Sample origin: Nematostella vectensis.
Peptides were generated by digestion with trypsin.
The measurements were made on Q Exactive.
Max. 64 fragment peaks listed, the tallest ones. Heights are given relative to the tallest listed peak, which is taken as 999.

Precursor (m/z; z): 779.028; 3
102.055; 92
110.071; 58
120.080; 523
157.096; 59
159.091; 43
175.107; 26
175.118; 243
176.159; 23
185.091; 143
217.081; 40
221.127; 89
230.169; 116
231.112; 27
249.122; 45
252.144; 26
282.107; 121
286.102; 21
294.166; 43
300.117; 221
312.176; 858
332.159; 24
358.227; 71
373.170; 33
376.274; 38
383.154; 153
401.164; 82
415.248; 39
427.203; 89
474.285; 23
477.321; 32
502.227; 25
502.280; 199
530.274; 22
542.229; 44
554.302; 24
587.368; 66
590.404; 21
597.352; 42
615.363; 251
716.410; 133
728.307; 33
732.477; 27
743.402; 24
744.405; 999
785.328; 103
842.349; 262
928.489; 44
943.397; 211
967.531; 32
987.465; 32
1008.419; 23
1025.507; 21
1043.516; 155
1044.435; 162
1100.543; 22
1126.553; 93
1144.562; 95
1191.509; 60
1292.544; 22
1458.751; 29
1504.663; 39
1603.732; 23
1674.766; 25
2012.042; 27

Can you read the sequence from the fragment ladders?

Precursor m/z 779.028, charge 3+, neutral mass 2334.062 Da.

The y ladder begins at 19.018 (water plus a proton) and is read from the C-terminus:
y1 175.118: +156.100 = R
y2 312.176: +137.058 = H
y3 427.203: +115.027 = D
y4 542.229: +115.026 = D
y5 728.307: +186.078 = W
y6 785.328: +57.021 = G
y7 842.349: +57.021 = G
y8 943.397: +101.048 = T
y9 1044.435: +101.038 = T
y10 1191.509: +147.074 = F
What remains between the final y ion and the whole peptide (MH+)? 1143.56 = an unread stretch

b ions: N-terminus first, starting mass one proton (1.007):
b1 358.227: +357.220 = Q with the terminal +229.16
b2 415.248: +57.021 = G
b3 502.280: +87.032 = S
b4 615.363: +113.083 = L/I
b5 744.405: +129.042 = E
b7 928.489: +184.084 = a gap, perhaps P + S
b8 1043.516: +115.027 = D
b9 1144.562: +101.046 = T

These steps get as far as [+229.1629]-QGSLE[gap 184.084]DTFTTGGWDDHR, leaving the gaps open. Leu and Ile weigh the same, so both are written L.

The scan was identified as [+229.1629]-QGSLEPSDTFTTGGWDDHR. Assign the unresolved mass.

184.084 Da is PS, whose residues add up to 184.085.
Calculated mass 2334.072 Da; observed 2334.062 Da.

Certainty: 0.99
Marked peaks: 102.055 -> imm E | 110.071 -> imm H | 120.080 -> imm F | 157.096 -> int. PS-CO | 159.091 -> imm W | 175.118 -> y1 | 185.091 -> int. PS | 217.081 -> int. DT | 221.127 -> int. TF-CO | 230.169 -> whole tag | 231.112 -> int. TF-H2O | 249.122 -> int. TF | 282.107 -> int. PSD-H2O | 294.166 -> y2-H2O | 300.117 -> int. PSD | 312.176 -> y2 | 358.227 -> b1 | 401.164 -> int. PSDT | 415.248 -> b2 | 427.203 -> y3 | 474.285 -> a3 | 502.280 -> b3 | 542.229 -> y4 | 587.368 -> a4 | 597.352 -> b4-H2O | 615.363 -> b4 | 716.410 -> a5 | 728.307 -> y5 | 744.405 -> b5 | 785.328 -> y6 | 842.349 -> y7 | 928.489 -> b7 | 943.397 -> y8 | 1025.507 -> b8-H2O | 1043.516 -> b8 | 1044.435 -> y9 | 1126.553 -> b9-H2O | 1144.562 -> b9 | 1191.509 -> y10